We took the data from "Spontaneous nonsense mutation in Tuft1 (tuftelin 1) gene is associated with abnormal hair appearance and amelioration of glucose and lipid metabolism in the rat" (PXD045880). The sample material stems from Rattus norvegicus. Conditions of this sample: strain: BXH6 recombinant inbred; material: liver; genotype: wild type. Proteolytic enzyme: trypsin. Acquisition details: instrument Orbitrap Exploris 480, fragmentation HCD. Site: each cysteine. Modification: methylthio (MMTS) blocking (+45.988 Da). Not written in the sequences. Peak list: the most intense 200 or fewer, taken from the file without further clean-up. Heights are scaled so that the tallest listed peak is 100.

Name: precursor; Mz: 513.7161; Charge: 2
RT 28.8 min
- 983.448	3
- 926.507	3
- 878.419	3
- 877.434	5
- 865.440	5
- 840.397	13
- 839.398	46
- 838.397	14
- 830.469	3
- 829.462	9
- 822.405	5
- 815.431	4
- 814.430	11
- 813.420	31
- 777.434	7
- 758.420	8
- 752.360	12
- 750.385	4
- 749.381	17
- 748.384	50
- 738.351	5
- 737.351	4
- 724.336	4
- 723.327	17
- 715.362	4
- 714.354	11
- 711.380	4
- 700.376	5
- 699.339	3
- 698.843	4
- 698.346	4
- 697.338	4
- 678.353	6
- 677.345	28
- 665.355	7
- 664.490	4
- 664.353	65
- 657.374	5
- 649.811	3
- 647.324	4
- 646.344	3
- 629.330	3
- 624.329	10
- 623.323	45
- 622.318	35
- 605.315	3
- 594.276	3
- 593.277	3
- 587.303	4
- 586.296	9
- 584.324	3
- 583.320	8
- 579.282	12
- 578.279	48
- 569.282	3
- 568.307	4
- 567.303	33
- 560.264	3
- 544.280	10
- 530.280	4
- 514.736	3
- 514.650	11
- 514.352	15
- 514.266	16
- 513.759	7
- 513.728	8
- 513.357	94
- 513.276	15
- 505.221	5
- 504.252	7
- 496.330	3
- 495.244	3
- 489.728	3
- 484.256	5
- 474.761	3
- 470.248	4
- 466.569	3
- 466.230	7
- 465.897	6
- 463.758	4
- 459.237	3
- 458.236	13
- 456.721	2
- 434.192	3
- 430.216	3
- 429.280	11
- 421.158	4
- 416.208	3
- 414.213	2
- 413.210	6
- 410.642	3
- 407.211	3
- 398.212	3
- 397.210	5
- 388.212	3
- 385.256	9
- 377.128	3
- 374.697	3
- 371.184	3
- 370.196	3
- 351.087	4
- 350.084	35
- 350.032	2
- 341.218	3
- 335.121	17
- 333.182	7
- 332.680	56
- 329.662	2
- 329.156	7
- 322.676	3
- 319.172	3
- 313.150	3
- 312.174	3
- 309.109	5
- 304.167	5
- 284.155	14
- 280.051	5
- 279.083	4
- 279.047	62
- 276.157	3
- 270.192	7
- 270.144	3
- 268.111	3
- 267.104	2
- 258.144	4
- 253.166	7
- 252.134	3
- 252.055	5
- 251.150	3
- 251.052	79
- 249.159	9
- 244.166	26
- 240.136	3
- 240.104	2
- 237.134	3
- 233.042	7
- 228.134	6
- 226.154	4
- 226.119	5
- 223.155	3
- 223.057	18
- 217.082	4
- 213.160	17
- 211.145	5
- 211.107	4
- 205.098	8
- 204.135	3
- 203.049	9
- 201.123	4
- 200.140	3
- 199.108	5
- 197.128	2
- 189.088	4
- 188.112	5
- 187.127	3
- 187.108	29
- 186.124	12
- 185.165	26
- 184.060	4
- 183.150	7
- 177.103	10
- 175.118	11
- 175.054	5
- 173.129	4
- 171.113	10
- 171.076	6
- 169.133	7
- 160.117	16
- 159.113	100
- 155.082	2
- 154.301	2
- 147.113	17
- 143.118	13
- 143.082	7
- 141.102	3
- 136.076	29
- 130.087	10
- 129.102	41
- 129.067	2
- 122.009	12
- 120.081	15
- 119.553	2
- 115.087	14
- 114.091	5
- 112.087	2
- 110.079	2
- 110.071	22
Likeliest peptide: CEAVCGKPK, probability 99%
Modifications: only the fixed ones
Molecular formula: C40H71N11O12S4
Explained intensity: 26%
Bonds covered: 7 of 8
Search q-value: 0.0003
Protein: Haptoglobin (Hp, P06866)
Assignments: 251.052 -> a2+; 279.047 -> b2+; 748.384 -> y7+; 578.279 -> y5+; 129.102 -> y1-H2O+; 350.084 -> b3+; 677.345 -> y6+; 244.166 -> y2+; 749.381 -> y7+ iso1; 335.121 -> int. CGK; 147.113 -> y1+; 579.282 -> y5+ iso1; 122.009 -> a1+; 429.280 -> y4+; 130.087 -> y1-NH3+; 678.353 -> y6+ iso1; 280.051 -> b2+ iso1; 252.055 -> a2+ iso1; 877.434 -> y8+; 351.087 -> b3+ iso1; 750.385 -> y7+ iso2; 226.154 -> y2-H2O+; 374.697 -> y7++; 430.216 -> y8-H2O++; 377.128 -> int. AVCG
Further peaks fit a co-eluting peptide: TPATLGPNTR [z=2] - 175.118 -> y1+; 199.108 -> b2+; 270.144 -> b3+; 544.280 -> y5+; 758.420 -> y7+; 926.507 -> y9+